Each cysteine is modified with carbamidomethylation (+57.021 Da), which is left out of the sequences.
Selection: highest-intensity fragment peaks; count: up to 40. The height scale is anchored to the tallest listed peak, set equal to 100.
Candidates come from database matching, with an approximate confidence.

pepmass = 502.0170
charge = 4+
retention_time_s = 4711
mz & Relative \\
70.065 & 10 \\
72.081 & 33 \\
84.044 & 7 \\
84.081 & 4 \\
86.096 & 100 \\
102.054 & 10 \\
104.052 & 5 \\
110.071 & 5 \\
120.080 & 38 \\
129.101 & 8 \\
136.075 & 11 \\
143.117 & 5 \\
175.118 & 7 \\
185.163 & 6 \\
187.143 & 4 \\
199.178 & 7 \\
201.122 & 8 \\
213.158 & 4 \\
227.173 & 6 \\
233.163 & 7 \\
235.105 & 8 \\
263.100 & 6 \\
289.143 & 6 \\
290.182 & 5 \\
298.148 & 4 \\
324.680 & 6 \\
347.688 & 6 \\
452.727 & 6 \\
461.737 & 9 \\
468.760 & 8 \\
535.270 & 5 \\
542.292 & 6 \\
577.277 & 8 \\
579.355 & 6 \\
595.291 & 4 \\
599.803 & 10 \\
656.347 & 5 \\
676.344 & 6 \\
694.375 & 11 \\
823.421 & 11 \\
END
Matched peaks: 72.081 imm. V | 84.044 imm. E-H2O | 84.081 imm. K-NH3 | 86.096 imm. L/I | 102.054 a1 | 110.071 imm. H | 120.080 imm. F | 136.075 imm. Y | 175.118 y1 | 185.163 internal VL-CO | 213.158 internal VL | 235.105 internal DF-CO | 263.100 internal DF | 289.143 b5-H2O^2 | 290.182 y4^2 | 298.148 b5^2 | 347.688 b6^2 | 452.727 b8-H2O^2 | 461.737 b8^2 | 468.760 y7^2 | 535.270 b9^2 | 542.292 y8^2 | 577.277 b5-H2O | 579.355 y4 | 595.291 b5 | 599.803 y9^2 | 656.347 y10^2 | 676.344 b6-H2O | 694.375 y5 | 823.421 y6
Putative peptide: EHRTAVLDFIEDYLKR, confident, 99%
Mods: none
Theoretical neutral mass: 2004.0429 Da
Intensity explained: 84%
Source protein: Syntaxin-18 (STX18, Q9P2W9)
Observed mass: 2004.039 Da

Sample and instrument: Sample source (organism): Homo sapiens. Sample conditions: strain: U2OS; material: cells; method: SILAC labelling, Q Exactive. Protease: trypsin. The method of fragmentation was HCD.